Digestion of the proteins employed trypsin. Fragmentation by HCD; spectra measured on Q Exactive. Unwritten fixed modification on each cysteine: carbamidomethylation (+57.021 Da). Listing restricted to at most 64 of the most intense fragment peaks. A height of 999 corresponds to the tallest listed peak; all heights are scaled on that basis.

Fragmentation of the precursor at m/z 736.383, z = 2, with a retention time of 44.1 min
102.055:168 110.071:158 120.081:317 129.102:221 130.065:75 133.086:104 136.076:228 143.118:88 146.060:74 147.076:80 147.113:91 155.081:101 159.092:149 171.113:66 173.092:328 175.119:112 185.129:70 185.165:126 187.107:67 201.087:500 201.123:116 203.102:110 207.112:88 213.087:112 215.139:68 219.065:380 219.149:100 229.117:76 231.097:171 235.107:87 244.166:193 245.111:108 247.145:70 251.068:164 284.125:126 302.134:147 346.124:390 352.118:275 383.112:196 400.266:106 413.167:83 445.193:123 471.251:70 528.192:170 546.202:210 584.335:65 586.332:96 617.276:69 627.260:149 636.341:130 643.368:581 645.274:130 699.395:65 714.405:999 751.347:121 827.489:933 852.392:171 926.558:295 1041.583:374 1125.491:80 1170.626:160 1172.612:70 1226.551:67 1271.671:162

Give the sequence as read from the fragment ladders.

The precursor appears at m/z 736.383 with charge 2+; its neutral mass is 1470.751 Da.

Reading from the C-terminal end, the y series starts at water plus a proton (19.018):
y1 147.113: +128.095 = K
y2 244.166: +97.053 = P
y3 400.266: +156.100 = R
y5 643.368: +243.102 = a gap that could be D + K, or D + Q, or E + N, or G + W
y6 714.405: +71.037 = A
y7 827.489: +113.084 = L/I
y8 926.558: +99.069 = V
y9 1041.583: +115.025 = D
y10 1170.626: +129.043 = E
y11 1271.671: +101.045 = T
The gap from the last y ion to the whole peptide (MH+) is 200.09, which corresponds to a gap that could be A + E

Starting from a proton (1.007), the b series reads from the N-terminus:
b2 201.087: +200.080 = a gap that could be A + E
b3 302.134: +101.047 = T
b5 546.202: +244.068 = a gap that could be D + E
b6 645.274: +99.072 = V

These steps get as far as <200.080>TEDVLA<243.102>RPK, leaving the gaps open. I and L are not distinguished.

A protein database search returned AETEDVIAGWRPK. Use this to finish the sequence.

The gap of 200.080 is AE, calculated 200.080.
The gap of 243.102 is GW, calculated 243.101.
Peptide mass: 1470.747 Da (calculated).

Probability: 99%
Peak labels: 714.41 y6, 827.49 y7, 643.37 y5, 201.09 b2, 346.12 internal TED, 1041.58 y9, 173.09 a2, 926.56 y8, 129.10 y1-18, 546.20 b5, 244.17 y2, 231.10 internal ET, 528.19 b5-18, 102.06 Imm-E, 1271.67 y11, 1170.63 y10, 159.09 Imm-W, 627.26 b6-18, 302.13 b3, 636.34 y11^2, 645.27 b6, 284.13 b3-18, 445.19 internal TEDV, 213.09 internal ET-18, 203.10 internal ET-28, 400.27 y3, 147.11 y1, 413.17 b4-18, 185.13 internal IA, 617.28 a6